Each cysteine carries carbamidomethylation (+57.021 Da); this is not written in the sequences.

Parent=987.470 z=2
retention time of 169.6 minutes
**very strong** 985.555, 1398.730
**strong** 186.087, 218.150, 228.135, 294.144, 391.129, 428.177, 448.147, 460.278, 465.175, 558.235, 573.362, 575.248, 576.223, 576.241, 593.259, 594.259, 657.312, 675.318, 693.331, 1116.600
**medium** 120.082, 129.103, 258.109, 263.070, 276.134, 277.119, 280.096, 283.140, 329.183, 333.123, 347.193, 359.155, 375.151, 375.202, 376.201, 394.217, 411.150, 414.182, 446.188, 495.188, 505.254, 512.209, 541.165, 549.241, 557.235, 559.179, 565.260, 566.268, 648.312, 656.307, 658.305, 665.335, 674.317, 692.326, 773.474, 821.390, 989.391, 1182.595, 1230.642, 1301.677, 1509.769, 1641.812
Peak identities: y2 (218.150), y3 (347.193), y4 (460.278), y5 (573.362), y7 (773.474), y9 (985.555), y10 (1116.600), y11 (1230.642), y12 (1301.677), y13 (1398.730), y15 (1641.812), b2 (186.087), b3 (333.123), b4 (448.147), b9 (989.391), y1-H2O (129.103), y3-H2O (329.183), y14-NH3 (1509.769), b5-CH4SO (512.209), b5-NH3 (559.179), int. PAN (283.140), int. QM(ox)D (391.129), int. PANM (414.182)
Candidate: GQM(ox)DQPANMPDSILLEAK
Confidence: near certain, 99%
PTMs: oxidation on M3
Theoretical neutral mass: 1972.9234 Da
Share of listed intensity explained: 45%
Source protein: Pogo transposable element with ZNF domain (POGZ, Q7Z3K3)
Location: 1178-1195
Precursor neutral mass: 1972.925 Da

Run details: The sample was sourced from Homo sapiens. Sample conditions: strain: HEK293T; material: cells; method: Q Exactive, data-dependent MS/MS. For digestion, trypsin was used. Fragmentation used: HCD.